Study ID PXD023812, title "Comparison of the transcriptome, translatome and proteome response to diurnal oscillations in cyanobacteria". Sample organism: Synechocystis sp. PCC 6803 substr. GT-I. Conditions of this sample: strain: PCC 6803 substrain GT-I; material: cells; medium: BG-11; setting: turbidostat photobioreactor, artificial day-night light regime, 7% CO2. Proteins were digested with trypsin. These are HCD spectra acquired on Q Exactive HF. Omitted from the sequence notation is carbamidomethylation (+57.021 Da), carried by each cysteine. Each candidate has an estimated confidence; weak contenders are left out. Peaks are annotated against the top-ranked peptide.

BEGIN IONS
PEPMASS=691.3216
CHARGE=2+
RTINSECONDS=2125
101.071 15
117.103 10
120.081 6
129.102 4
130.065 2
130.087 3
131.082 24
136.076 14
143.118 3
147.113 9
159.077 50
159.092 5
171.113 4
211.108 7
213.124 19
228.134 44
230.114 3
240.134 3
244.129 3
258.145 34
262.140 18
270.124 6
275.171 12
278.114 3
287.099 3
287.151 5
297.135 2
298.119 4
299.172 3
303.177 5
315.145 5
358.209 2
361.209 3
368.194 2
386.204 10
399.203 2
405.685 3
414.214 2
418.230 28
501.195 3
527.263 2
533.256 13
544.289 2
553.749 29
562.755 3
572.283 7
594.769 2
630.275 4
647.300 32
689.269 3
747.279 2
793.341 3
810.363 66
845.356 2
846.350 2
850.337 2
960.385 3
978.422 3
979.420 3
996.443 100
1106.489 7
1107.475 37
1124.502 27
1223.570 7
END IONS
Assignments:
m/z 147.113: y1 +K
m/z 262.140: y2 +D
m/z 361.209: y3 +V
m/z 418.230: y4 +G
m/z 533.256: y5 +D
m/z 647.300: y6 +N
m/z 810.363: y7 +Y
m/z 405.685: y7^2
m/z 996.443: y8 +W
m/z 1124.502: y9 +Q
m/z 562.755: y9^2
m/z 1223.570: y10 +V
m/z 159.077: b2 +SA
m/z 258.145: b3 +V
m/z 386.204: b4 +Q
m/z 572.283: b5 +W
m/z 129.102: y1-H2O
m/z 130.087: y1-NH3
m/z 244.129: y2-H2O
m/z 630.275: y6-NH3
m/z 315.145: y6-H2O^2
m/z 793.341: y7-NH3
m/z 979.420: y8-NH3
m/z 1106.489: y9-H2O
m/z 1107.475: y9-NH3
m/z 553.749: y9-H2O^2
m/z 240.134: b3-H2O
m/z 368.194: b4-H2O
m/z 131.082: a2
m/z 358.209: a4
m/z 544.289: a5
m/z 143.118: int(AV-CO)
m/z 171.113: int(AV)
m/z 228.134: int(VQ)
m/z 278.114: int(YN)
m/z 287.099: int(NDG)
m/z 299.172: int(AVQ)
m/z 414.214: int(VQW)
m/z 101.071: imm(Q)
m/z 136.076: imm(Y)
m/z 159.092: imm(W)
Leading candidate: SAVQWYNDGVDK
Conf.: confident
PTMs: none; Precursor error: -1.7 ppm; Cleavages seen: 10 of 11; Protein: Mitochondrial outer membrane 72K protein (mom72, P72802); Residues: 41-52; Species: Synechocystis sp.; Residues the ladder does not order: S1-A2